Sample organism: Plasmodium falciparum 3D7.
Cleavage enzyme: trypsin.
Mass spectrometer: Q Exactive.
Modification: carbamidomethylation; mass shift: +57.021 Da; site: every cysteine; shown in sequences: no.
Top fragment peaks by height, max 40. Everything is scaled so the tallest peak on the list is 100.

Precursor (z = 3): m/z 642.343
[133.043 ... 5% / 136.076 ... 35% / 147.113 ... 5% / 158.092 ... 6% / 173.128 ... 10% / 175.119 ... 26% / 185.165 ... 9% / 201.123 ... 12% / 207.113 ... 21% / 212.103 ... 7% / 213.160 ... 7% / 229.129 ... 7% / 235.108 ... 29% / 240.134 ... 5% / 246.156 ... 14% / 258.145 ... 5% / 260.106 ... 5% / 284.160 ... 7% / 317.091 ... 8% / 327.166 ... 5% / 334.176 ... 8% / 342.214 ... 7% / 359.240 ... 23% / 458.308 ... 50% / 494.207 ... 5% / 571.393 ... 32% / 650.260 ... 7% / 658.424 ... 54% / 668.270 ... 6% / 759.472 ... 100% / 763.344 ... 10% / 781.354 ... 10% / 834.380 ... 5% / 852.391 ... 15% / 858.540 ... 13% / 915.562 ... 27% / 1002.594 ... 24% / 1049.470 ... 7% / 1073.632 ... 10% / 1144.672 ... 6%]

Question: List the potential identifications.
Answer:
  YAVCSSIAASGVTSLVLAR - 0.99

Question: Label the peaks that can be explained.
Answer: 133.043 C(cam) immonium, 136.076 Y immonium, 158.092 y1-17, 173.128 internal SI-28, 175.119 y1, 185.165 internal LV-28, 201.123 internal SI, 207.113 a2, 213.160 internal LV, 229.129 y2-17, 235.108 b2, 240.134 internal GVT-18, 246.156 y2, 258.145 internal GVT, 260.106 internal VC, 334.176 b3, 342.214 y3-17, 359.240 y3, 458.308 y4, 494.207 b4, 571.393 y5, 650.260 b6-18, 658.424 y6, 668.270 b6, 759.472 y7, 763.344 b7-18, 781.354 b7, 834.380 b8-18, 852.391 b8, 858.540 y8, 915.562 y9, 1002.594 y10, 1049.470 b11-18, 1073.632 y11, 1144.672 y12

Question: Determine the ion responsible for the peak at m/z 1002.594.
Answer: m/z 1002.594 is identified as y10, representing the last 10 residues (SGVTSLVLAR), charge 1+.

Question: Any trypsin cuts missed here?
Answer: No site was missed.

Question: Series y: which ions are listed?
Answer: y1, y2, y3, y4, y5, y6, y7, y8, y9, y10, y11 and y12.

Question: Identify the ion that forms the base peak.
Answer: The signal at m/z 759.472 is annotated y7: the last 7 residues (TSLVLAR), charge 1+.